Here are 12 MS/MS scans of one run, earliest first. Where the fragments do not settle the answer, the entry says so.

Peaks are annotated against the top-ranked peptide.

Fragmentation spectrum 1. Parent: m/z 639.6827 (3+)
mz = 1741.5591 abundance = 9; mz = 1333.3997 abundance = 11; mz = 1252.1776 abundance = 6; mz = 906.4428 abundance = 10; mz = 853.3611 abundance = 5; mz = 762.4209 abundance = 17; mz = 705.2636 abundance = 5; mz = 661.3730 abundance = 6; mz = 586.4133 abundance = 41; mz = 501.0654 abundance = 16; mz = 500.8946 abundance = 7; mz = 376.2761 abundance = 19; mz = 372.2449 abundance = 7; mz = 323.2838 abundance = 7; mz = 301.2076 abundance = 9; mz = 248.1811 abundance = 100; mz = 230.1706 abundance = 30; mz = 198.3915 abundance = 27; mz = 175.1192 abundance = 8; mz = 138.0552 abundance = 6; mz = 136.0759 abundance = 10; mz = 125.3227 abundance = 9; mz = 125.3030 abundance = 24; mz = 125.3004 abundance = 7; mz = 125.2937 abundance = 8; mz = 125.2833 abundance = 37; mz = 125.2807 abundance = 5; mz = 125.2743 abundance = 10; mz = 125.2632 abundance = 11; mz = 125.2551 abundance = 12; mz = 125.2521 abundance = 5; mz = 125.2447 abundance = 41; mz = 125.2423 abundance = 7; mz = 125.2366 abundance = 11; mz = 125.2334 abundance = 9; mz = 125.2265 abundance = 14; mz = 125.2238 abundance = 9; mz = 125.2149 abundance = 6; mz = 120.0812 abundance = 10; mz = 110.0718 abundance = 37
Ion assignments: 110.0718 imm(H), 230.1706 whole tag, 376.2761 y1, 586.4133 y3, 661.3730 b5, 762.4209 b6
Top candidate: [TMT6plex]-SSIGSTPSC[Carbamidomethyl]SHPIK[TMT6plex] as its M+1 isotope, probability 0.75

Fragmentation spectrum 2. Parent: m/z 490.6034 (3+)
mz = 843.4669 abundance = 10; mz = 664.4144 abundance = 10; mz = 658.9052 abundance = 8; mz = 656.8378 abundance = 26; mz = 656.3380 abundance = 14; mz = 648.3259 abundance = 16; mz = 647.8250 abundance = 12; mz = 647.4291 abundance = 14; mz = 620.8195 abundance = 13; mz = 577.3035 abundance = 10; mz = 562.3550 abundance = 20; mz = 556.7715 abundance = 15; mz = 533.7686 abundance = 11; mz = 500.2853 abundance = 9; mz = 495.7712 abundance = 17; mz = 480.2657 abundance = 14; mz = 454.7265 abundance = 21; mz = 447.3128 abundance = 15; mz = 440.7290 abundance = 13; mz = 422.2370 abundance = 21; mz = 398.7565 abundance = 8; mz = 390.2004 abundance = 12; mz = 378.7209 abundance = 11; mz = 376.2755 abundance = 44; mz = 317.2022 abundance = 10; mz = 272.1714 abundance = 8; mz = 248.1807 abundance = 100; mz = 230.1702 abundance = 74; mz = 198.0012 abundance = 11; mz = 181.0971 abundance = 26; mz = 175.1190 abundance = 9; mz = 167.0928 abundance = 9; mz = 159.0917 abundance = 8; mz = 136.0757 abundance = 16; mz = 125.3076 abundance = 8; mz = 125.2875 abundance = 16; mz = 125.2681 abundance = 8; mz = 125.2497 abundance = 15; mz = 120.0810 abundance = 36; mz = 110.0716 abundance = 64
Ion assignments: 110.0716 imm(H), 120.0810 imm(F), 136.0757 imm(Y), 159.0917 imm(W), 230.1702 whole tag, 317.2022 b1, 376.2755 y1, 378.7209 y3²⁺, 422.2370 y4²⁺, 454.7265 b5²⁺, 480.2657 b2, 495.7712 y5²⁺, 562.3550 y2, 577.3035 y6²⁺, 843.4669 y4
Top candidate: [TMT6plex]-SYFSH[Carbamidomethyl]WK[TMT6plex], probability 0.90

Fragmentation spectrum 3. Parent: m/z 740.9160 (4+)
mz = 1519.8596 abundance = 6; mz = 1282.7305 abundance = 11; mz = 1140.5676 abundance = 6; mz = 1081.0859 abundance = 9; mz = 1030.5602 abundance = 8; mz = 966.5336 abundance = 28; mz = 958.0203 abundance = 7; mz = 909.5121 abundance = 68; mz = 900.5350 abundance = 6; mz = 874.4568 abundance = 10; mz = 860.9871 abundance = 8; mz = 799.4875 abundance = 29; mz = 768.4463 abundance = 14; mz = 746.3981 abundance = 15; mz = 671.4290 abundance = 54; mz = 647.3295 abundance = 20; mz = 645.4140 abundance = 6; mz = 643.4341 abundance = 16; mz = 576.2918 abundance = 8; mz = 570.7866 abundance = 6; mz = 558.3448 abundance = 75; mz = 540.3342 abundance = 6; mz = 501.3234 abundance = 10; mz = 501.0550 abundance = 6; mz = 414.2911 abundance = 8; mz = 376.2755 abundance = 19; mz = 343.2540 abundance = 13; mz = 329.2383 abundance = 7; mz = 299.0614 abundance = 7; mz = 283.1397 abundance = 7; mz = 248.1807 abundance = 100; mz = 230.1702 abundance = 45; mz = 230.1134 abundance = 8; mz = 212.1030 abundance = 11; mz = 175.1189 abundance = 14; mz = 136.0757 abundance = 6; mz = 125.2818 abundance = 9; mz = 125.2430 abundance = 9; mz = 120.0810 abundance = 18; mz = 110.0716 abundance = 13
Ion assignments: 175.1189 y1, 212.1030 int. NP, 230.1134 int. QT, 230.1702 whole tag, 283.1397 int. PGQ, 343.2540 b1, 414.2911 b2, 501.3234 b3, 540.3342 b4-H2O, 558.3448 b4, 576.2918 y4, 643.4341 a5, 647.3295 y5, 671.4290 b5, 746.3981 y6, 768.4463 y13²⁺, 799.4875 b6, 860.9871 y15²⁺, 874.4568 y7, 900.5350 b7, 909.5121 y16²⁺, 958.0203 y17-NH3²⁺, 966.5336 y17²⁺, 1030.5602 y18²⁺, 1081.0859 y19²⁺, 1282.7305 y11
Top candidate: [TMT6plex]-LASGLQTQNPGQPRPVLVQVAQLC[Carbamidomethyl]R as its M+1 isotope, probability 0.99

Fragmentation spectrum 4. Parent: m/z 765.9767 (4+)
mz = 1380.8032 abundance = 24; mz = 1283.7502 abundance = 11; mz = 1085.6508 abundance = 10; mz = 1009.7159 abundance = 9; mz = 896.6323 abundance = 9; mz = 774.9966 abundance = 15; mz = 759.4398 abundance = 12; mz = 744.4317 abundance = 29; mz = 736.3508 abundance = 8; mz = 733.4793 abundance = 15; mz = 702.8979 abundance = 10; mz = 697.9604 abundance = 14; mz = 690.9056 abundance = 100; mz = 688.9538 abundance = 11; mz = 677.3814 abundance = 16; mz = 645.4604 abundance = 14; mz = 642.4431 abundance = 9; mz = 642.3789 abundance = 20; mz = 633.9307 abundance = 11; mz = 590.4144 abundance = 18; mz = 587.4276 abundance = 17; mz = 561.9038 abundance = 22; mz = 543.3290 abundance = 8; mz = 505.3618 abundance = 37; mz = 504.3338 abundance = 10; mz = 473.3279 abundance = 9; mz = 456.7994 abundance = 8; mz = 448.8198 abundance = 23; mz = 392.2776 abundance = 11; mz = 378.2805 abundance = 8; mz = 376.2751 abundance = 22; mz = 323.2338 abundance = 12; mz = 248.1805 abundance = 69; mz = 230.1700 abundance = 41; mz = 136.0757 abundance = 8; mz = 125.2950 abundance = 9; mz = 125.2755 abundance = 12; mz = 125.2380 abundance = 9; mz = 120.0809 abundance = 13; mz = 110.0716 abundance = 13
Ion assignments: 230.1700 whole tag, 323.2338 y3²⁺, 376.2751 y1, 392.2776 b3²⁺, 448.8198 b4²⁺, 505.3618 b5²⁺, 543.3290 y7²⁺, 561.9038 b6²⁺, 587.4276 b1, 590.4144 b7²⁺, 633.9307 b8²⁺, 642.3789 y9²⁺, 645.4604 y3, 688.9538 b9-H2O²⁺, 690.9056 y10²⁺, 697.9604 b9²⁺, 733.4793 b10²⁺, 774.9966 b11-H2O²⁺, 896.6323 b4, 1009.7159 b5, 1085.6508 y7, 1283.7502 y9, 1380.8032 y10
Top candidate: [TMT6plex]-K[TMT6plex]PVILLGSQATLPPTPVEDIRK[TMT6plex] as its M+1 isotope, probability 0.99

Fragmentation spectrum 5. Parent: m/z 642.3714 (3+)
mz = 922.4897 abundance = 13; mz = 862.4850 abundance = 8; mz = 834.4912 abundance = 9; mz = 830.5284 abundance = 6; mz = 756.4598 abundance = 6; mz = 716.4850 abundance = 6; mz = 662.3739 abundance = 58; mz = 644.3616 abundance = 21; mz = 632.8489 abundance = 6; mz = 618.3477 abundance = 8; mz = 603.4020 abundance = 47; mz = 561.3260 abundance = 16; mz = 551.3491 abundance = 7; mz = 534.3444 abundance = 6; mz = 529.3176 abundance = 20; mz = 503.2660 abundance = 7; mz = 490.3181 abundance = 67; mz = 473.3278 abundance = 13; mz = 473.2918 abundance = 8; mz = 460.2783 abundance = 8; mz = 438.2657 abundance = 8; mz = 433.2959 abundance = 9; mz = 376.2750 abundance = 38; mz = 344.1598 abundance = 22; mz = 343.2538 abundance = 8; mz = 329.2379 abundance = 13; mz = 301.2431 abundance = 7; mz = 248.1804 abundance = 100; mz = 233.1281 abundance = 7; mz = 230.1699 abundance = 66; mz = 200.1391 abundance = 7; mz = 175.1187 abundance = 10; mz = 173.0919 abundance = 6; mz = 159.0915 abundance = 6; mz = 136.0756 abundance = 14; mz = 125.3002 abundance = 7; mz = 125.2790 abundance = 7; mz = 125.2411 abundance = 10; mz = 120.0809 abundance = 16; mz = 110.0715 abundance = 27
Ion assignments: 136.0756 imm(Y), 173.0919 int. TA, 230.1699 whole tag, 301.2431 a1, 329.2379 b1, 376.2750 y1, 460.2783 b2, 473.2918 y2-NH3, 490.3181 y2, 561.3260 b3, 603.4020 y3, 644.3616 b4-H2O, 662.3739 b4, 716.4850 y4, 830.5284 y5, 922.4897 b6
Top candidate: [TMT6plex]-VMTTPYTANLINK[TMT6plex] as its M+1 isotope, probability 0.99

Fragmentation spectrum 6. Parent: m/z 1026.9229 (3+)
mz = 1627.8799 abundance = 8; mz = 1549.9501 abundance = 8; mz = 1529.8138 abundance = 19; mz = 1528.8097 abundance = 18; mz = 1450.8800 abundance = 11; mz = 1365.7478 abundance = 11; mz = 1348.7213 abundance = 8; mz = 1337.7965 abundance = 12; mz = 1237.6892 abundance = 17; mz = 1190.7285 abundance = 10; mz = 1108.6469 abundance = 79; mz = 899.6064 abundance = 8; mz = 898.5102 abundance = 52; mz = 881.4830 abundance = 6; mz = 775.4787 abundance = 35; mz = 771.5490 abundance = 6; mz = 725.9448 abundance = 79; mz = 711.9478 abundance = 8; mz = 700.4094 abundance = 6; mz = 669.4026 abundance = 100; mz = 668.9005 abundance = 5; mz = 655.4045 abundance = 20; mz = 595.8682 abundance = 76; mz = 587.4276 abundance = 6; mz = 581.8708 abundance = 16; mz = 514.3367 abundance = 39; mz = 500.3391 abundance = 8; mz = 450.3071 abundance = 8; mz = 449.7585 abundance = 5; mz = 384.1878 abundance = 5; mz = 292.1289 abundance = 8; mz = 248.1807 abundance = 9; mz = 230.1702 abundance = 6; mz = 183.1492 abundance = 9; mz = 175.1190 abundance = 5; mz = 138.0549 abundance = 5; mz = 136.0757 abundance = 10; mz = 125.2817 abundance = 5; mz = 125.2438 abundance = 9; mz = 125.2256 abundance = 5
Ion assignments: 136.0757 imm(Y), 175.1190 y1, 230.1702 whole tag, 292.1289 int. QY, 384.1878 int. PTGQ, 449.7585 y8²⁺, 450.3071 b4²⁺, 514.3367 b5²⁺, 587.4276 b1, 595.8682 b6²⁺, 669.4026 b7²⁺, 700.4094 y6, 725.9448 b8²⁺, 771.5490 b3, 775.4787 b9²⁺, 881.4830 y8-NH3, 898.5102 y8, 899.6064 b4, 1108.6469 y10, 1190.7285 b6, 1237.6892 y11, 1337.7965 b7, 1348.7213 y12-NH3, 1365.7478 y12, 1450.8800 b8, 1528.8097 y13, 1529.8138 y13 isotope, 1549.9501 b9, 1627.8799 y14
Top candidate: [TMT6plex]-K[TMT6plex]LAQQYFLVYQEPIPTGQLVQR as its M+1 isotope, probability 0.99

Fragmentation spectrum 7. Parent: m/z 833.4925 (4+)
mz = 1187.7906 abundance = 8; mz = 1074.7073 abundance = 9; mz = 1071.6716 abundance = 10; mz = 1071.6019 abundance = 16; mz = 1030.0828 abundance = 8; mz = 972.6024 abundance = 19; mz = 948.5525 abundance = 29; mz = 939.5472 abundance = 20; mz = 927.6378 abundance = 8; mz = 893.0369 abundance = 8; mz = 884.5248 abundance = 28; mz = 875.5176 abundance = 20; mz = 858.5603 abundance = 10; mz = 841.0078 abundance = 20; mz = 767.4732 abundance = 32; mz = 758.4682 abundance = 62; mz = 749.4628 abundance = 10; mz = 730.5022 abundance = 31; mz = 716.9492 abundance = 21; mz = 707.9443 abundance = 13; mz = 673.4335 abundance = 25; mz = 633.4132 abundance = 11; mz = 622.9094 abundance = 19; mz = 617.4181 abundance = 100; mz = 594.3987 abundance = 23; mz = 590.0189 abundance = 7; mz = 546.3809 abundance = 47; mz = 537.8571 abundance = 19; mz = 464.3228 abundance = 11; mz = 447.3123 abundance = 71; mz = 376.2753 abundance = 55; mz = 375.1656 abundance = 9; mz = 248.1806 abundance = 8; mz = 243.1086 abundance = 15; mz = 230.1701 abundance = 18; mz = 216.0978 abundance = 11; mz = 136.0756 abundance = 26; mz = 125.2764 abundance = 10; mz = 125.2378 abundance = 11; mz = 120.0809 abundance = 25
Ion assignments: 120.0809 imm(F), 136.0756 imm(Y), 216.0978 int. SQ, 230.1701 whole tag, 243.1086 int. NQ, 376.2753 y1, 447.3123 y2, 464.3228 b4²⁺, 537.8571 b5²⁺, 546.3809 y3, 594.3987 b6²⁺, 617.4181 y4, 622.9094 b7²⁺, 673.4335 b8²⁺, 707.9443 b9-H2O²⁺, 716.9492 b9²⁺, 730.5022 y5, 758.4682 b10-H2O²⁺, 767.4732 b10²⁺, 841.0078 b11²⁺, 858.5603 y6, 875.5176 b12-H2O²⁺, 884.5248 b12²⁺, 927.6378 b4, 939.5472 b13-H2O²⁺, 948.5525 b13²⁺, 972.6024 y7, 1030.0828 b14²⁺, 1071.6019 b15-H2O²⁺, 1071.6716 y8, 1074.7073 b5, 1187.7906 b6
Top candidate: [TMT6plex]-K[TMT6plex]VLQFLGTSTFSQYTVVNQIAVAK[TMT6plex] as its M+1 isotope, probability 0.99

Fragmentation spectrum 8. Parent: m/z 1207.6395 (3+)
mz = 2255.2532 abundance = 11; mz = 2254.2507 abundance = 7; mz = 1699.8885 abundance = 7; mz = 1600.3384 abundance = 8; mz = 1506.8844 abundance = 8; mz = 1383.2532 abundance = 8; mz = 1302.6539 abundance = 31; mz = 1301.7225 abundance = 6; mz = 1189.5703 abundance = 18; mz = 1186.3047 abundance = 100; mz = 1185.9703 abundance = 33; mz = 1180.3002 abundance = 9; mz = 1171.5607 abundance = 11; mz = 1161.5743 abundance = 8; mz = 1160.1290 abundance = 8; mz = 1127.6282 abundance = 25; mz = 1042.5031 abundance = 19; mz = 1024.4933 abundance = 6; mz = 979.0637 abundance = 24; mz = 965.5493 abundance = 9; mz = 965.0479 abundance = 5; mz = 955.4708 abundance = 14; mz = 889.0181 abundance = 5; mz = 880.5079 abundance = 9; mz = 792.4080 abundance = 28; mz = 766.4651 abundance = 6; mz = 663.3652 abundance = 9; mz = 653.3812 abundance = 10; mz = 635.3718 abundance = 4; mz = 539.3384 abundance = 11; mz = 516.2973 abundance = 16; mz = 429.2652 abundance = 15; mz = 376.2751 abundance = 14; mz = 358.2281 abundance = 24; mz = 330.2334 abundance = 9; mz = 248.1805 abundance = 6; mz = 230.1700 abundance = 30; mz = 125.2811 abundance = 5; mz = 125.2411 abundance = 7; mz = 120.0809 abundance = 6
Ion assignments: 120.0809 imm(F), 230.1700 whole tag, 330.2334 a1, 358.2281 b1, 376.2751 y1, 429.2652 b2, 516.2973 b3, 539.3384 y2, 635.3718 y3-H2O, 653.3812 y3, 663.3652 b4, 766.4651 y4, 792.4080 b5, 880.5079 y5, 889.0181 y14²⁺, 955.4708 b6, 1024.4933 b7-H2O, 1042.5031 b7, 1161.5743 a8, 1171.5607 b8-H2O, 1185.9703 precursor-CH4SO³⁺, 1186.3047 precursor-CH4SO³⁺ isotope, 1189.5703 b8, 1302.6539 b9, 1506.8844 y11, 2254.2507 y19-CH4SO, 2255.2532 y19-CH4SO isotope
Top candidate: [TMT6plex]-QASFEYSFIPAEPM[Oxidation]GGRPFGLVINLNYK[TMT6plex] as its M+1 isotope, probability 0.95

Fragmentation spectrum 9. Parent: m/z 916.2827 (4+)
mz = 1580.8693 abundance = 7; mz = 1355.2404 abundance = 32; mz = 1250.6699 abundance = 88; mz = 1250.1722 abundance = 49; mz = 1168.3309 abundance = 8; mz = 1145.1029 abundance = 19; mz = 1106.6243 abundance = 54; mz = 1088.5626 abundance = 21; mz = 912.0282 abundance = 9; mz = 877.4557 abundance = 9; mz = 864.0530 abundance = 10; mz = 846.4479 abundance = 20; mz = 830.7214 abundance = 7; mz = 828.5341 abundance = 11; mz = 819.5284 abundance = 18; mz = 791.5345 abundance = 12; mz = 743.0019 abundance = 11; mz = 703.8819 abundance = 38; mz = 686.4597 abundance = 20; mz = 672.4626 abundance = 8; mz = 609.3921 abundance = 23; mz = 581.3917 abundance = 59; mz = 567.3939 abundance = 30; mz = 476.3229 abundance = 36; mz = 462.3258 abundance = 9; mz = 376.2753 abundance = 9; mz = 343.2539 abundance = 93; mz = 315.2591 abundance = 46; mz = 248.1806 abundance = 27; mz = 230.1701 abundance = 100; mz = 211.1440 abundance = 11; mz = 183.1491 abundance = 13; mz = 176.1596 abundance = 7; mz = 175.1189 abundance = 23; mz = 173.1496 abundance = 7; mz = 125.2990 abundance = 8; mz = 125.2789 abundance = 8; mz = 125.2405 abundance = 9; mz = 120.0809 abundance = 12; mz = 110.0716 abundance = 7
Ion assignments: 175.1189 y1, 183.1491 int. PL-CO, 211.1440 int. PL, 230.1701 whole tag, 315.2591 a1, 343.2539 b1, 476.3229 b5²⁺, 581.3917 b7²⁺, 609.3921 int. PGPK[TMT6plex], 686.4597 b9²⁺, 703.8819 y12²⁺, 743.0019 b10²⁺, 819.5284 b12-H2O²⁺, 828.5341 b12²⁺, 846.4479 y15²⁺, 864.0530 b13²⁺, 877.4557 y8, 1088.5626 y20²⁺, 1106.6243 y29³⁺, 1145.1029 y21²⁺, 1250.1722 y23²⁺, 1250.6699 y23²⁺ isotope, 1355.2404 y25²⁺
Top candidate: [TMT6plex]-LPGPK[TMT6plex]PLPIIGNALELGDRPYLSLTAMAQR as its M+2 isotope, probability 0.90

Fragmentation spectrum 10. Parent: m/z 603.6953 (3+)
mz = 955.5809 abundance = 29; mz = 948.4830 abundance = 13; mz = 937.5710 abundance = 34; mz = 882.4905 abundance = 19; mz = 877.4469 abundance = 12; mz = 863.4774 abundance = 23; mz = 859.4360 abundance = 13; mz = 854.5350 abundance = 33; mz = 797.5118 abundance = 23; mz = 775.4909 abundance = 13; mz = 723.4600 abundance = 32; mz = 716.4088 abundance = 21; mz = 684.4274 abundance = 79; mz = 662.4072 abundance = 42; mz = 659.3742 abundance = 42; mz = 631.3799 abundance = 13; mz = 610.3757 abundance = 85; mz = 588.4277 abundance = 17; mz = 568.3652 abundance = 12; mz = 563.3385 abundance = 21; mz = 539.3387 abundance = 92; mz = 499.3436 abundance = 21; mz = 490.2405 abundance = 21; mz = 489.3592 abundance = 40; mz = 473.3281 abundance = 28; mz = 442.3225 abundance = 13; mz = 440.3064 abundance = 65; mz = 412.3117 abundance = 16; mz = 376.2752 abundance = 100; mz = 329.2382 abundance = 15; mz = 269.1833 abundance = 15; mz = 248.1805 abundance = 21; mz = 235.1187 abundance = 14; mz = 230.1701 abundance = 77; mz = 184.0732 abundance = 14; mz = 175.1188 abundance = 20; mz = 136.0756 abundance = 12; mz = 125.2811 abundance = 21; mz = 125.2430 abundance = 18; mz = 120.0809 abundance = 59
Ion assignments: 120.0809 imm(F), 136.0756 imm(Y), 230.1701 whole tag, 376.2752 y1, 412.3117 a2, 440.3064 b2, 539.3387 y2, 610.3757 y3, 684.4274 b4, 723.4600 y4, 797.5118 b5, 854.5350 b6, 937.5710 b7-H2O, 955.5809 b7
Top candidate: [TMT6plex]-PIPFLGTMLAYK[TMT6plex], probability 0.99

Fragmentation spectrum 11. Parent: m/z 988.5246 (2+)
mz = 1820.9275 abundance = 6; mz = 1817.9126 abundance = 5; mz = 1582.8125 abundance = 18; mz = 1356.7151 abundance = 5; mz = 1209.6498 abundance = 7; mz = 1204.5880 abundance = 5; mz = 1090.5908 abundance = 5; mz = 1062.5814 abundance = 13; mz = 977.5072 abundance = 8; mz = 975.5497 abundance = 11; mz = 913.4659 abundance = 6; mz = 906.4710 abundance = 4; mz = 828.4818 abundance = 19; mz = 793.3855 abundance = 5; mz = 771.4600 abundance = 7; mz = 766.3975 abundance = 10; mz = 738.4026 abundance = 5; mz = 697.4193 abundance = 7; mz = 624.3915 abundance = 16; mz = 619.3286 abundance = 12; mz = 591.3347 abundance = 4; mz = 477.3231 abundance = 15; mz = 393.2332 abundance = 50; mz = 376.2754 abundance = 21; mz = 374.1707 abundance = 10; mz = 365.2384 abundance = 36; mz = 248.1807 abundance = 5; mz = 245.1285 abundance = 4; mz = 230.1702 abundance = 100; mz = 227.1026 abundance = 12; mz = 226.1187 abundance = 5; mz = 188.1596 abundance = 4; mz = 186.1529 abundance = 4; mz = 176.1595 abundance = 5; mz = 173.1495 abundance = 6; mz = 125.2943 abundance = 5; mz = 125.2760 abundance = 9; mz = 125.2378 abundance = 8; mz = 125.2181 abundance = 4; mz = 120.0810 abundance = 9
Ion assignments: 120.0810 imm(F), 227.1026 int. PE, 230.1702 whole tag, 365.2384 a1, 374.1707 int. PEF, 376.2754 y1, 393.2332 b1, 477.3231 y2, 591.3347 a3, 619.3286 b3, 624.3915 y3, 738.4026 a4, 766.3975 b4, 771.4600 y4, 828.4818 y5, 913.4659 b5, 975.5497 y6, 1062.5814 y7, 1204.5880 b8, 1209.6498 y8, 1356.7151 y9, 1582.8125 y11
Top candidate: [TMT6plex]-YPEFFSFGFFTK[TMT6plex] as its M+1 isotope, probability 0.99

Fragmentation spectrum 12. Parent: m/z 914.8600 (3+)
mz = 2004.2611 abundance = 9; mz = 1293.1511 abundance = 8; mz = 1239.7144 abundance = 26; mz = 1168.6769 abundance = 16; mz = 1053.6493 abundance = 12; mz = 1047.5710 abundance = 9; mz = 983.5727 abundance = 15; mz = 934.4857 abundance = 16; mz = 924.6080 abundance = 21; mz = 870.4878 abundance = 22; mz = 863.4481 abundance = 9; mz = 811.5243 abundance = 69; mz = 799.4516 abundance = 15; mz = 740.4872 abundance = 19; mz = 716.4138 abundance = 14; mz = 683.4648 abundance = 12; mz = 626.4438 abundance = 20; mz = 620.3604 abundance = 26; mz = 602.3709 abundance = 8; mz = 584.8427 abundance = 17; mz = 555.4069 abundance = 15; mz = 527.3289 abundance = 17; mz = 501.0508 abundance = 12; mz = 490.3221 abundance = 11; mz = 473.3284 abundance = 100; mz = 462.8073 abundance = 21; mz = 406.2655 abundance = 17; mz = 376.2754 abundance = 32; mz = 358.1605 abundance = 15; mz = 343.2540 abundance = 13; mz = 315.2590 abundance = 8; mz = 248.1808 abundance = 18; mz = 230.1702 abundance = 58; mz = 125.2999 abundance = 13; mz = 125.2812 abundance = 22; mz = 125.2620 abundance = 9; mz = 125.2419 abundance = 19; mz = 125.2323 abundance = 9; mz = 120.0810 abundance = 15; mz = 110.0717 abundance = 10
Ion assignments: 230.1702 whole tag, 358.1605 int. LED, 376.2754 y1, 473.3284 y2, 555.4069 b3, 602.3709 y3, 626.4438 b4, 683.4648 b5, 716.4138 y4, 740.4872 b6, 799.4516 y5-CH4SO, 811.5243 b7, 863.4481 y5, 870.4878 y6-CH4SO, 924.6080 b8, 934.4857 y6, 983.5727 y7-CH4SO, 1047.5710 y7, 1053.6493 b9, 1168.6769 b10, 1239.7144 b11
Top candidate: [TMT6plex]-VLLAGGALEDAISAAIIAM[Oxidation]NEPK[TMT6plex] as its M+1 isotope, probability 0.98

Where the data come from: This one is from Gadus morhua. Sample details: material: liver. Digestion protease: trypsin. Note that the data were acquired on Q Exactive with HCD fragmentation.